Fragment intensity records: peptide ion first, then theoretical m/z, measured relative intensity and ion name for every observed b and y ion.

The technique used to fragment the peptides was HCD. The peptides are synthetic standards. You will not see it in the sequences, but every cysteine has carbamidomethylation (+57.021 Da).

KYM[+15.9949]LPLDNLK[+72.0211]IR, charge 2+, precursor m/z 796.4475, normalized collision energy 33
175.119: 2484 y_1
288.203: 884 y_2
292.166: 324 b_2
439.201: 689 b_3
488.319: 302 y_3
520.809: 361 y_8++
552.285: 724 b_4
715.446: 1741 y_5
830.473: 779 y_6
877.449: 271 b_7
943.557: 535 y_7
1040.610: 10000 y_8
1153.694: 2042 y_9
1300.729: 931 y_10
1463.793: 444 y_11

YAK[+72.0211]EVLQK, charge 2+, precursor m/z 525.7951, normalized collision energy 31
147.113: 4956 y_1
235.108: 4487 b_2
244.166: 270 y_4++
275.171: 2747 y_2
332.171: 8 b_5++
388.255: 4507 y_3
388.713: 39 b_6++
408.745: 2866 y_6++
435.224: 4033 b_3
444.263: 1514 y_7++
487.324: 3091 y_4
564.266: 1606 b_4
616.366: 5811 y_5
663.335: 1312 b_5
776.419: 579 b_6
816.483: 10000 y_6
887.520: 6978 y_7
904.477: 183 b_7

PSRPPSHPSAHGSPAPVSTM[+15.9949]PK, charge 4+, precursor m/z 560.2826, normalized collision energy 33
185.092: 329 b_2
244.166: 4680 y_2
341.193: 1398 b_3
380.198: 1796 b_7++
384.528: 1140 b_11+++
388.205: 8418 y_7++
391.201: 516 y_3
403.535: 2102 b_12+++
432.546: 4871 b_13+++
432.552: 4871 y_13+++
464.897: 1687 b_14+++
472.241: 1161 b_9++
472.250: 1161 y_9++
488.576: 1951 b_15+++
492.249: 803 y_4
507.759: 485 b_10++
535.299: 296 b_5
576.289: 1823 b_11++
579.281: 7236 y_5
604.800: 1956 b_12++
622.331: 671 b_6
633.312: 2098 y_19+++
648.316: 8042 b_13++
648.324: 8042 y_13++
678.349: 3743 y_6
696.842: 830 b_14++
732.361: 6851 b_15++
759.390: 3298 b_7
775.402: 10000 y_7
846.439: 832 y_8
943.474: 1018 b_9
943.492: 1018 y_9
1014.512: 1500 b_10

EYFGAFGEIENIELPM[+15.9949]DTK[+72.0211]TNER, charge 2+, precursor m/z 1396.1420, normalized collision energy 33
175.119: 4158 y_1
293.113: 1344 b_2
519.252: 3494 y_4
719.368: 2050 y_5
820.416: 6445 y_6
1014.457: 1318 b_9
1179.531: 10000 y_9
1292.615: 1687 y_10
1421.658: 3389 y_11

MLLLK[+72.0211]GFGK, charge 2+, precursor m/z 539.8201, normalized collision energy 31
147.113: 2163 y_1
204.134: 1831 y_2
245.132: 8291 b_2
304.674: 104 y_5++
351.203: 1199 y_3
358.216: 1569 b_3
361.216: 307 y_6++
408.224: 4841 y_4
417.758: 1121 y_7++
474.300: 247 y_8++
608.340: 6543 y_5
721.424: 6787 y_6
728.438: 40 b_6
834.508: 10000 y_7
947.592: 2134 y_8

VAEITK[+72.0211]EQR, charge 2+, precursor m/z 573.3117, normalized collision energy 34
171.113: 5107 b_2
175.119: 2629 y_1
300.155: 3120 b_3
303.178: 2017 y_2
316.672: 210 y_4++
367.196: 837 y_5++
413.239: 184 b_4
423.738: 302 y_6++
432.220: 1697 y_3
486.256: 73 b_8++
514.287: 88 b_5
632.336: 2761 y_4
733.384: 10000 y_5
846.468: 5454 y_6
971.504: 180 b_8
975.511: 6948 y_7
1046.548: 3633 y_8

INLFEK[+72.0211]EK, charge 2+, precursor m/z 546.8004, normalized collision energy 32
147.113: 4587 y_1
228.134: 10000 b_2
276.155: 1627 y_2
341.218: 1392 b_3
376.695: 404 y_5++
409.226: 1178 b_6++
433.237: 986 y_6++
476.271: 3313 y_3
490.258: 760 y_7++
605.314: 8809 y_4
617.329: 796 b_5
752.383: 7578 y_5
817.445: 1436 b_6
865.467: 6660 y_6
946.488: 348 b_7
979.509: 4534 y_7

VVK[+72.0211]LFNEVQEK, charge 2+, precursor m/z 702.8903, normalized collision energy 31
147.113: 2310 y_1
199.144: 3474 b_2
276.155: 804 y_2
399.260: 8979 b_3
404.214: 1941 y_3
501.287: 285 b_8++
503.282: 2446 y_4
512.344: 430 b_4
603.822: 1157 y_9++
653.356: 93 y_10++
659.413: 73 b_5
746.368: 3306 y_6
893.436: 8867 y_7
902.498: 346 b_7
1006.520: 10000 y_8
1206.636: 3916 y_9
1305.705: 284 y_10

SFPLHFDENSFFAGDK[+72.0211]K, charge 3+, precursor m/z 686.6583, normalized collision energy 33
147.113: 1108 y_1
235.108: 2311 b_2
295.661: 197 y_5++
332.160: 225 b_3
347.229: 9160 y_2
369.195: 278 y_6++
462.256: 1036 y_3
486.245: 97 y_8++
519.277: 7534 y_4
544.246: 306 b_9++
582.303: 836 b_5
587.762: 216 b_10++
590.314: 9995 y_5
729.372: 498 b_6
737.383: 10000 y_6
798.859: 458 b_14++
807.365: 1227 y_13++
844.399: 576 b_7
863.907: 207 y_14++
884.451: 1865 y_7
912.434: 1252 y_15++
971.483: 1042 y_8
973.441: 858 b_8
1085.526: 430 y_9
1087.484: 1586 b_9
1174.516: 2081 b_10
1214.569: 185 y_10
1321.585: 627 b_11
1329.596: 546 y_11
1476.664: 589 y_12

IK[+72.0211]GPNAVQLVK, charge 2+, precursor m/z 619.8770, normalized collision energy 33
147.113: 964 y_1
246.181: 626 y_2
314.207: 2378 b_2
359.265: 515 y_3
371.229: 755 b_3
376.719: 161 b_7++
434.766: 782 y_8++
440.748: 131 b_8++
487.324: 1118 y_4
563.335: 1377 y_10++
586.392: 709 y_5
653.362: 532 b_6
657.429: 500 y_6
752.430: 263 b_7
771.472: 299 y_7
868.525: 2072 y_8
880.489: 299 b_8
925.547: 10000 y_9
993.573: 136 b_9
1125.663: 806 y_10